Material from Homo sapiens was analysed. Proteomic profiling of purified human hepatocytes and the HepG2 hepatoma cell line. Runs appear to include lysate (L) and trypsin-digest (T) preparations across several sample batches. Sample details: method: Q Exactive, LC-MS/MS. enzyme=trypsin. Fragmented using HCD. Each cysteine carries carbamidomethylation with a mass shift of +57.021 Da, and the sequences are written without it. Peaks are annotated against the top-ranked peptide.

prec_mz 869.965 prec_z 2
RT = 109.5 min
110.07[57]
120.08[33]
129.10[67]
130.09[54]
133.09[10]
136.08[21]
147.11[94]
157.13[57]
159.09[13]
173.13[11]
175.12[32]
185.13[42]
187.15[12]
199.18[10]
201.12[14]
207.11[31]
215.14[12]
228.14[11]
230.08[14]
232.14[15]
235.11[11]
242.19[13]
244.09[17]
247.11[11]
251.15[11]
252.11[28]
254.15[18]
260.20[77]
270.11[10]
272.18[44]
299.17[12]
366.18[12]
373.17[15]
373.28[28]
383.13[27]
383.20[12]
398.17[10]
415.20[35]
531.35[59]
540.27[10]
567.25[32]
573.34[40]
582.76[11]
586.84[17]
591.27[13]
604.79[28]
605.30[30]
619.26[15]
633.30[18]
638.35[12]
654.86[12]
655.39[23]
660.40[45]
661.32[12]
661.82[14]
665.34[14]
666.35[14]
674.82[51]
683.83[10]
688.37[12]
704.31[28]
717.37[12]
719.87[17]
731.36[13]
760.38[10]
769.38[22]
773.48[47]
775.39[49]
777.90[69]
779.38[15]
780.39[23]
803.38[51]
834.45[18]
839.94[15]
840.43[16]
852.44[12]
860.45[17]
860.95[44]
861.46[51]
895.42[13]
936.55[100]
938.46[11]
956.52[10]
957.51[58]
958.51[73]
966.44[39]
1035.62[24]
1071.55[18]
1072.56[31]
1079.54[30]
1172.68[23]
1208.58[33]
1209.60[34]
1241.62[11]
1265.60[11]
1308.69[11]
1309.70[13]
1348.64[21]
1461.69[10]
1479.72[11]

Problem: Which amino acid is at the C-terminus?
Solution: Lysine, i.e. K.

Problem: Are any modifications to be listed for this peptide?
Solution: Yes. Modification(s): carbamylation on the N-terminus.

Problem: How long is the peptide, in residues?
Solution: Its length is 15 residues.

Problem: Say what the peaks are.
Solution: {"y1 +K": 147.11, "y2 +L": 260.20, "y3 +L": 373.28, "y5 +GT": 531.35, "y6 +E": 660.40, "y7 +L": 773.48, "y8 +Y": 936.55, "y9 +V": 1035.62, "y10 +H": 1172.68, "y10++": 586.84, "b2 +[Carbamyl]-AL": 228.14, "b5 +SDH": 567.25, "b6 +H": 704.31, "b7 +V": 803.38, "b8 +Y": 966.44, "b9 +L": 1079.54, "b9++": 540.27, "b10 +E": 1208.58, "b10++": 604.79, "b11 +G": 1265.60, "b11++": 633.30, "b12++ +T": 683.83, "b13 +L": 1479.72, "y1-H2O": 129.10, "y1-NH3": 130.09, "y2-H2O": 242.19, "b12-H2O": 1348.64, "b12-H2O++": 674.82, "b13-H2O++": 731.36, "a7": 775.39, "a8": 938.46, "p-H2O++": 860.95, "p-NH3++": 861.46, "internal LS-CO": 173.13, "internal TL-CO": 187.15, "internal LS": 201.12, "internal TL": 215.14, "imm. H": 110.07, "imm. Y": 136.08}

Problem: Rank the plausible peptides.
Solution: [Carbamyl]-ALSDHHVYLEGTLLK
Confidence in the match: 0.99

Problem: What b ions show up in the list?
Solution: b2, b5, b6, b7, b8, b9, b10, b11, b12 and b13.

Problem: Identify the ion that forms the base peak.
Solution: It is y8 at m/z 936.55: the last 8 residues (YLEGTLLK), charge 1+.